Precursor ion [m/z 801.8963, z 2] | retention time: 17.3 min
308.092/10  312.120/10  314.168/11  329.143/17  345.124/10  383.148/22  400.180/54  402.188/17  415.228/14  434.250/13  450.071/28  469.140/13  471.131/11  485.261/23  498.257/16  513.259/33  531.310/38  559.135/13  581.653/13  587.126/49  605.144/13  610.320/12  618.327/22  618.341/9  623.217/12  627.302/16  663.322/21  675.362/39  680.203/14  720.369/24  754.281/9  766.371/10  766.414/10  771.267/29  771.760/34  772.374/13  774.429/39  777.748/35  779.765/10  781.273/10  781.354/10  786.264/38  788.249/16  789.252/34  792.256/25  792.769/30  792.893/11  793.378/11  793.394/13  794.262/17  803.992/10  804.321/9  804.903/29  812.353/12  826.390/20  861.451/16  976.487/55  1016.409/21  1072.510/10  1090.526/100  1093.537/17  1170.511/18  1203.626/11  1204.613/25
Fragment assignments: 531.310 y5, 618.341 y6, 675.362 y7, 774.429 y8, 861.451 y9, 976.487 y10, 1090.526 y11, 1203.626 y12, 766.371 y15 2+, 329.143 b3, 400.180 b4, 513.259 b5, 627.302 b6, 1072.510 y11-H2O, 312.120 b3-NH3, 383.148 b4-NH3, 792.893 parent-H2O 2+, 793.378 parent-NH3 2+, 314.168 int. EAI, 793.394 parent-H2O 2+ isotope
ID: AQEAINN[Deamidated]SVGSPSSIK
Confidence: very strong, 99%
Also possible: none
Modified residues: deamidation on N7 | Formula: C66H111N19O27 | Theoretical neutral mass: 1601.7897 Da | Mass error: -7.3 ppm | Intensity explained: 39% | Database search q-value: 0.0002 | Measured neutral mass: 1601.778 Da | Order not shown by the fragments: Q2-E3, P12-K16

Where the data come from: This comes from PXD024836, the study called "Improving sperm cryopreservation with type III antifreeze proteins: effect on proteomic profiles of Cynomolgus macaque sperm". Experimental condition: organism: Macaca fascicularis; material: sperm. The digesting enzyme was trypsin. Acquisition instrument: timsTOF Pro.